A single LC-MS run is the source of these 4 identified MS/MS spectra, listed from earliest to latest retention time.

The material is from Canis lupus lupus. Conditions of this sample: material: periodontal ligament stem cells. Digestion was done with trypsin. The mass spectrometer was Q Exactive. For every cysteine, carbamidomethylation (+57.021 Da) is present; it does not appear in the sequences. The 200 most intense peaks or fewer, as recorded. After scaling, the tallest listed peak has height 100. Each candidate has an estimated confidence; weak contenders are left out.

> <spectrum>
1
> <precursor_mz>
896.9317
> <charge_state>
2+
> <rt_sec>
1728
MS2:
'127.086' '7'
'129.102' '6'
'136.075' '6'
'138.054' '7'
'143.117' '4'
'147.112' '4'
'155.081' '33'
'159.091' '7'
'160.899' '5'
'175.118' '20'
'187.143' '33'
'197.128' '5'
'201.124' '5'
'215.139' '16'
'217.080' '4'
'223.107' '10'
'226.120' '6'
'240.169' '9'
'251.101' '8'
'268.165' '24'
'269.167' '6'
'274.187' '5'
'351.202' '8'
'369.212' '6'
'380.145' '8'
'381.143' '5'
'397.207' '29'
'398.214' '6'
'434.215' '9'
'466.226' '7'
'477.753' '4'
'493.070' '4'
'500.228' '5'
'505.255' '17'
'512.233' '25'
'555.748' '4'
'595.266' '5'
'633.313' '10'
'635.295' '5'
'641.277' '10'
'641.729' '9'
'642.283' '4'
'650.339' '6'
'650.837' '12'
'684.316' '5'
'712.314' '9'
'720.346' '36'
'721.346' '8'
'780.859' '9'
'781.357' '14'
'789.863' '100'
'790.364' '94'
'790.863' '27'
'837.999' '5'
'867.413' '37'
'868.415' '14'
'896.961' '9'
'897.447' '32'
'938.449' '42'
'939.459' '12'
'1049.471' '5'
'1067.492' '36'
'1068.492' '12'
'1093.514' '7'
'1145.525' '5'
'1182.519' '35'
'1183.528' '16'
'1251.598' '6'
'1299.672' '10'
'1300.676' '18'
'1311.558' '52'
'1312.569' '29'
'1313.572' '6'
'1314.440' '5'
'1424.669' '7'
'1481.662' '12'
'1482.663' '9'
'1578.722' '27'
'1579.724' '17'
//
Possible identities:
1. TLPGIEDEAFSQACVR [confident, 99%]
Mods: only the fixed ones; Molecular formula: C76H121N21O27S; Theoretical neutral mass: 1791.8461 Da
Peak labels: {"127.086": "int. PG-CO", "155.081": "int. PG", "175.118": "y1", "187.143": "a2", "197.128": "b2-H2O", "215.139": "b2", "268.165": "int. LPG", "269.167": "int. LPG M+1", "274.187": "y2", "351.202": "b4-H2O", "369.212": "b4", "397.207": "int. PGIE", "398.214": "int. PGIE M+1", "434.215": "y3", "505.255": "y4", "512.233": "int. PGIED", "633.313": "y5", "641.277": "int. PGIEDE", "642.283": "int. PGIEDE M+1", "720.346": "y6", "721.346": "y6 M+1", "780.859": "y14-H2O++", "781.357": "y14-NH3++", "789.863": "y14++", "790.364": "y14++ M+1", "790.863": "y14++ M+2", "867.413": "y7", "868.415": "y7 M+1", "938.449": "y8", "939.459": "y8 M+1", "1067.492": "y9", "1068.492": "y9 M+1", "1182.519": "y10", "1183.528": "y10 M+1", "1311.558": "y11", "1312.569": "y11 M+1", "1313.572": "y11 M+2", "1481.662": "y13", "1482.663": "y13 M+1", "1578.722": "y14", "1579.724": "y14 M+1"}

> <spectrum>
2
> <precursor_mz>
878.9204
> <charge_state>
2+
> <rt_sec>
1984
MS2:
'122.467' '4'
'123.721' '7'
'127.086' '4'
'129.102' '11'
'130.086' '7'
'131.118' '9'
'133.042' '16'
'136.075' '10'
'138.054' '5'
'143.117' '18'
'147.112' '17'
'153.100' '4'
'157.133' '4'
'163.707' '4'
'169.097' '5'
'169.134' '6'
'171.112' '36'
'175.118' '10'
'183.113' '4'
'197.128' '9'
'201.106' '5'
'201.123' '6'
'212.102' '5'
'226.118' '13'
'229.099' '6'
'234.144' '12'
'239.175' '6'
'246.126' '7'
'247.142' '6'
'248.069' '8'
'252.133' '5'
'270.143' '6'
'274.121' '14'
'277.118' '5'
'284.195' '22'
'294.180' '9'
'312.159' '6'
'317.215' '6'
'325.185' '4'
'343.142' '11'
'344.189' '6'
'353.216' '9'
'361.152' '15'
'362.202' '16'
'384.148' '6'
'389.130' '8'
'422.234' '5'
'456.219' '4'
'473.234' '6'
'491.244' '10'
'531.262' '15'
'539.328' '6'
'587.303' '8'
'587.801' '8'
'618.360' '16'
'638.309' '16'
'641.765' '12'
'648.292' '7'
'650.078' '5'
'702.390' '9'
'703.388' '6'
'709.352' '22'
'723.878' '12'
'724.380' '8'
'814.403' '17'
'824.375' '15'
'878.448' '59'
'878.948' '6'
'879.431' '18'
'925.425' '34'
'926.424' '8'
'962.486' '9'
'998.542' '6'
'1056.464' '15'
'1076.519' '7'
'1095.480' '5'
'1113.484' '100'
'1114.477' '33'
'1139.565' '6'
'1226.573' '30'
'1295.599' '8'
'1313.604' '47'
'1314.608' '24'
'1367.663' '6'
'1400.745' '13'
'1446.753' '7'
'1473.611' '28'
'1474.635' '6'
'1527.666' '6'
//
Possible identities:
1. AVLCSLGMTDAFEQSK [confident, 99%]
Mods: only the fixed ones; Molecular formula: C74H121N19O26S2; Theoretical neutral mass: 1755.8172 Da; Taxon: Canis lupus
Peak labels: {"129.102": "y1-H2O", "130.086": "y1-NH3", "133.042": "immonium C(cam)", "143.117": "a2", "147.112": "y1", "153.100": "b2-H2O", "171.112": "b2", "183.113": "int. SL-H2O", "201.123": "int. SL", "234.144": "y2", "246.126": "int. LC-CO", "248.069": "int. CS", "274.121": "int. LC", "277.118": "int. FE", "284.195": "b3", "343.142": "int. LCS-H2O", "344.189": "y3-H2O", "361.152": "int. LCS", "362.202": "y3", "473.234": "y4-H2O", "491.244": "y4", "531.262": "b5", "638.309": "y5", "648.292": "y12-H2O++", "709.352": "y6", "814.403": "b8-H2O", "824.375": "y7", "925.425": "y8", "926.424": "y8 M+1", "1056.464": "y9", "1095.480": "y10-H2O", "1113.484": "y10", "1226.573": "y11", "1295.599": "y12-H2O", "1313.604": "y12", "1314.608": "y12 M+1", "1473.611": "y13"}

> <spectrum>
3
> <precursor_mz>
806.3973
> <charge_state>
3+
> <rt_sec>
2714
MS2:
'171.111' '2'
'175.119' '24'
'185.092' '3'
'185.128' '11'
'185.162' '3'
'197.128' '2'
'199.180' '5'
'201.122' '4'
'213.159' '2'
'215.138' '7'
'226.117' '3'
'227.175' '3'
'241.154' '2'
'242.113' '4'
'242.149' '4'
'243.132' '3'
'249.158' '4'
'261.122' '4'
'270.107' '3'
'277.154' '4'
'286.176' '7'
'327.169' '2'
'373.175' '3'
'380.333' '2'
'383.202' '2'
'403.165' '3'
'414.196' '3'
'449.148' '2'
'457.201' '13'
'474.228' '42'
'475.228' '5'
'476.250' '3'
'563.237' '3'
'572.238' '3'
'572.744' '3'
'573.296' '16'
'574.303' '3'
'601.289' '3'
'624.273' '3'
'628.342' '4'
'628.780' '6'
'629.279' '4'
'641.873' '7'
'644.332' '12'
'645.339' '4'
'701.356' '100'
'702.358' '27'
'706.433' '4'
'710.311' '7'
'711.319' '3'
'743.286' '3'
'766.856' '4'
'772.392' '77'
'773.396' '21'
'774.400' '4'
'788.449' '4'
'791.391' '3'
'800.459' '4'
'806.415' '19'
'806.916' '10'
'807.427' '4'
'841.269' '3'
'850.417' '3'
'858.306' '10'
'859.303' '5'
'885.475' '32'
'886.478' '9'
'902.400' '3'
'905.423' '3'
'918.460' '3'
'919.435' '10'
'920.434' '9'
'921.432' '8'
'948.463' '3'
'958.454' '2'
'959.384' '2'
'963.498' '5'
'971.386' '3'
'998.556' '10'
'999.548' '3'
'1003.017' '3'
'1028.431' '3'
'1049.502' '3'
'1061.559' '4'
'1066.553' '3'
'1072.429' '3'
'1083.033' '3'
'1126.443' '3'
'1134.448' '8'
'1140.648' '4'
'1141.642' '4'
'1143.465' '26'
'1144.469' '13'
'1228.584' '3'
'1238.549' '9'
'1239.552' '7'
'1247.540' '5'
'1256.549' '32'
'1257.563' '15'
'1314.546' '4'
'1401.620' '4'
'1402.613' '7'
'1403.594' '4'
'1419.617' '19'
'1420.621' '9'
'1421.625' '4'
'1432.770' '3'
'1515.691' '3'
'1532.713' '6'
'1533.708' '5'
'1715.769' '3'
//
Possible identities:
1. ALTPQCGNGEDLYLIAGAVPSDR [confident, 99%]
Mods: only the fixed ones; Molecular formula: C103H165N29O36S; Theoretical neutral mass: 2416.1693 Da
Peak labels: {"171.111": "int. AV", "175.119": "y1", "185.092": "int. PS", "185.128": "b2", "197.128": "int. VP", "199.180": "int. LI-CO", "215.138": "int. LT", "226.117": "int. PQ", "227.175": "int. LI", "242.149": "int. IAG", "249.158": "int. LY-CO", "277.154": "int. LY", "286.176": "b3", "457.201": "y4-NH3", "474.228": "y4", "475.228": "y4 M+1", "573.296": "y5", "574.303": "y5 M+1", "644.332": "y6", "645.339": "y6 M+1", "701.356": "y7", "702.358": "y7 M+1", "772.392": "y8", "773.396": "y8 M+1", "774.400": "y8 M+2", "885.475": "y9", "886.478": "y9 M+1", "998.556": "y10", "1028.431": "b10", "1126.443": "b11-NH3", "1143.465": "b11", "1144.469": "b11 M+1", "1238.549": "b12-H2O", "1239.552": "b12-H2O M+1", "1256.549": "b12", "1401.620": "b13-H2O", "1419.617": "b13", "1420.621": "b13 M+1", "1421.625": "b13 M+2", "1515.691": "b14-NH3", "1532.713": "b14", "1533.708": "b14 M+1"}

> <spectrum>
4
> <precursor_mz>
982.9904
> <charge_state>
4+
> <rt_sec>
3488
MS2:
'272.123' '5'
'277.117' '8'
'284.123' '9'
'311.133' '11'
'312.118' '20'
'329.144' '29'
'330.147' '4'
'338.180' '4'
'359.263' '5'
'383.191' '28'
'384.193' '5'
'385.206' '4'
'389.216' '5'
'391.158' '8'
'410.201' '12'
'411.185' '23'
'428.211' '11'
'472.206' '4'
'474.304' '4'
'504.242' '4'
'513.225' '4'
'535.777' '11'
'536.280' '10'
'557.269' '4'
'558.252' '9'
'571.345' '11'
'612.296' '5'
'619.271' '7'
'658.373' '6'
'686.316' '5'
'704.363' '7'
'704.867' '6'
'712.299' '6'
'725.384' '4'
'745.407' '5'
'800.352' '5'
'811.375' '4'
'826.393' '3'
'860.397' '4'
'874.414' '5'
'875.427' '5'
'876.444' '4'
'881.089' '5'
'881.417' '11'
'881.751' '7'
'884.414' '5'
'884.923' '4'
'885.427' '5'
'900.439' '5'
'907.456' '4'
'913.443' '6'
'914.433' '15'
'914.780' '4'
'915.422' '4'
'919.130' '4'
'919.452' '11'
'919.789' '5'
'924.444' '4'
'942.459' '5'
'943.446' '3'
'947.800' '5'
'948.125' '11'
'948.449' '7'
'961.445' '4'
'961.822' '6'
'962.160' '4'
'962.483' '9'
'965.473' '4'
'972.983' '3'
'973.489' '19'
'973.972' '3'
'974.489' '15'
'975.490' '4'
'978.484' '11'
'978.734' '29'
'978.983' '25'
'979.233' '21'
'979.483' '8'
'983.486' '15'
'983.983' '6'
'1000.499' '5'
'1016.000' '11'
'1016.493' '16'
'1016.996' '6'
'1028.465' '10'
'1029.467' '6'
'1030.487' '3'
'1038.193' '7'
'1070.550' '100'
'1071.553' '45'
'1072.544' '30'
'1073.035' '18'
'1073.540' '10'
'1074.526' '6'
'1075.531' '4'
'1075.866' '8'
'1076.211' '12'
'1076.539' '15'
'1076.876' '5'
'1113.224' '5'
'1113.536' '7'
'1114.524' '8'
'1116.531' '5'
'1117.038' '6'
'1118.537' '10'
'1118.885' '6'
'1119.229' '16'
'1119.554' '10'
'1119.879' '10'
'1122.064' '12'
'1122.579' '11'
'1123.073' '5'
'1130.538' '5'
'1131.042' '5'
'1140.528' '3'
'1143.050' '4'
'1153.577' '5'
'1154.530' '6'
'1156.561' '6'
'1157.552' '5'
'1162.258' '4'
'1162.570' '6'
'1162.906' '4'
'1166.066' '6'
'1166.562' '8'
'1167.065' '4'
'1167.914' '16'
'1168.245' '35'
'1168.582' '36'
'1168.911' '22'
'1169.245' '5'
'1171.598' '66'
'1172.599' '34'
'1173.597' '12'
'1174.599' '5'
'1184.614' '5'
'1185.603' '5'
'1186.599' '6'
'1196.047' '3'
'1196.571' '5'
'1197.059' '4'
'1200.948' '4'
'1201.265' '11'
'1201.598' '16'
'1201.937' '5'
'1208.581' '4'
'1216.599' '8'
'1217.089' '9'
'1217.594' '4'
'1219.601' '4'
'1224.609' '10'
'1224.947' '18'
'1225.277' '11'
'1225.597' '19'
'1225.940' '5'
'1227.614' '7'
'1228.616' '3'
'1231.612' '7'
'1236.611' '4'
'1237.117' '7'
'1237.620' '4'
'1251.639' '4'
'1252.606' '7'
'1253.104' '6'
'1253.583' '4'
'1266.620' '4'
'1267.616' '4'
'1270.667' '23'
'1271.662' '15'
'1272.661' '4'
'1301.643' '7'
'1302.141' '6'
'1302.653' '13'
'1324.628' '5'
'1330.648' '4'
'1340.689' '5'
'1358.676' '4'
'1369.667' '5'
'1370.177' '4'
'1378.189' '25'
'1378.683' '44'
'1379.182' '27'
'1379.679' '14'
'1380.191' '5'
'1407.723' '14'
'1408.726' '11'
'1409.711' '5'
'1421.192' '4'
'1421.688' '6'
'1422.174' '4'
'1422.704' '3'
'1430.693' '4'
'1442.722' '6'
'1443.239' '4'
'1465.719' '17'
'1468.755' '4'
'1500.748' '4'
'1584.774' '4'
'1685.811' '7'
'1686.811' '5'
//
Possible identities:
1. QEAVFENLDKPGETQVISYEMLHVTPPMSSPDVLK [confident, 99%]
Mods: none; Molecular formula: C174H274N42O57S2; Theoretical neutral mass: 3927.9274 Da; Taxon: Canis lupus
Peak labels: {"272.123": "int. SSP", "277.117": "int. FE", "284.123": "int. PGE", "311.133": "b3-H2O", "312.118": "b3-NH3", "329.144": "b3", "330.147": "b3 M+1", "338.180": "int. HVT", "359.263": "y3", "391.158": "int. FEN", "410.201": "b4-H2O", "411.185": "b4-NH3", "428.211": "b4", "504.242": "int. FENL", "513.225": "int. PGETQ", "535.777": "y10++", "536.280": "y10++ M+1", "557.269": "b5-H2O", "558.252": "b5-NH3", "571.345": "y5", "612.296": "int. PGETQV", "658.373": "y6", "686.316": "b6-H2O", "704.363": "y13++", "704.867": "y13++ M+1", "745.407": "y7", "800.352": "b7-H2O", "876.444": "y8", "913.443": "b8-H2O", "914.433": "b8-NH3", "919.130": "y25+++", "961.822": "y26+++", "962.160": "y26+++ M+1", "973.489": "y9", "974.489": "y9 M+1", "975.490": "y9 M+2", "978.484": "parent-H2O++++", "978.734": "parent-NH3++++", "978.983": "parent-NH3++++ M+1", "979.233": "parent-NH3++++ M+2", "979.483": "parent-NH3++++ M+3", "1016.000": "y18++", "1028.465": "b9-H2O", "1029.467": "b9-H2O M+1", "1070.550": "y10", "1071.553": "y10 M+1", "1118.885": "y30+++", "1119.229": "y30+++ M+1", "1119.554": "y30+++ M+2", "1122.064": "y20++", "1130.538": "b20-H2O++", "1131.042": "b20-H2O++ M+1", "1153.577": "y11-H2O", "1156.561": "b10-H2O", "1167.914": "y31+++", "1168.245": "y31+++ M+1", "1168.582": "y31+++ M+2", "1168.911": "y31+++ M+3", "1171.598": "y11", "1172.599": "y11 M+1", "1173.597": "y11 M+2", "1174.599": "y11 M+3", "1196.047": "b21-H2O++", "1224.609": "y33+++", "1224.947": "y33+++ M+1", "1225.277": "y33+++ M+2", "1227.614": "y22-H2O++", "1236.611": "y22++", "1237.117": "y22++ M+1", "1237.620": "y22++ M+2", "1252.606": "b22-H2O++", "1253.104": "b22-H2O++ M+1", "1267.616": "y34+++", "1270.667": "y12", "1271.662": "y12 M+1", "1272.661": "y12 M+2", "1369.667": "y25-NH3++", "1370.177": "y25-NH3++ M+1", "1378.189": "y25++", "1378.683": "y25++ M+1", "1379.182": "y25++ M+2", "1379.679": "y25++ M+3", "1407.723": "y13", "1408.726": "y13 M+1", "1421.192": "b25-H2O++", "1421.688": "b25-H2O++ M+1"}